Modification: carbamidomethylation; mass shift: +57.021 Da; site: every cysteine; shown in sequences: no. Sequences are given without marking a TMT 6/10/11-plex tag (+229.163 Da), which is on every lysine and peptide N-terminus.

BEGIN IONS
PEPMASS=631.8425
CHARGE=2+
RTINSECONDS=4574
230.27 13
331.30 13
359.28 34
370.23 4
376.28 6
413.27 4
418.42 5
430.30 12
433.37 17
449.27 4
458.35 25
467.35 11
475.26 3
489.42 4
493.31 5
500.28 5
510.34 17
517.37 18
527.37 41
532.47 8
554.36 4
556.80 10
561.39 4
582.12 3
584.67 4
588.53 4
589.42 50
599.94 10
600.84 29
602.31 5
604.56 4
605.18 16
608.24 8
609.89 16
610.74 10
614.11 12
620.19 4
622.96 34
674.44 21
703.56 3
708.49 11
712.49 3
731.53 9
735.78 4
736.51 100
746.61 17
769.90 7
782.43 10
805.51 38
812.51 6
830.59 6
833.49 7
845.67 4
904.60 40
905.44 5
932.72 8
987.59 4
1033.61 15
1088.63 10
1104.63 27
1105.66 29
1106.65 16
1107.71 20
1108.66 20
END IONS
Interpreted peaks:
430.30,y(4)+
527.37,y(5)+
674.44,y(6)+
805.51,y(7)+
904.60,y(8)+
359.28,b(1)+
458.35,b(2)+
589.42,b(3)+
736.51,b(4)+
833.49,b(5)+
987.59,b(7)+
1088.63,b(8)+
413.27,y(4)-NH3+
510.34,y(5)-NH3+
331.30,a(1)+
561.39,a(3)+
708.49,a(4)+
622.96,precursor-H2O++
905.44,y(8)+ 13C
Best match: EVMFPPGTR
Match probability: 0.99
Competing matches: none in contention
PTMs: only the fixed ones
Mass error: +1.0 ppm
Intensity explained: 51%
Cleavages seen: 7 of 8
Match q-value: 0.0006
Protein match: RNA-binding protein Musashi homolog 2 (MSI2, Q96DH6)
Location: 189-197
Protein's organism: Homo sapiens

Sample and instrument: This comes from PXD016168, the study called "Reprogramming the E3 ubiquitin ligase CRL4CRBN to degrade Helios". The analysed material came from Homo sapiens. Sample conditions: run type: fraction series; strain: Jurkat; material: cells; health: T-cell acute lymphoblastic leukemia cell line; time: 4 hours; tmt channels: vehicle (DMSO) x3, ALV1 1 µM, ALV2 1 µM; fraction: 13. Proteolytic enzyme: trypsin. Instrument and fragmentation method: Orbitrap Fusion Lumos, CID. Fragment tolerance: 0.5 m/z.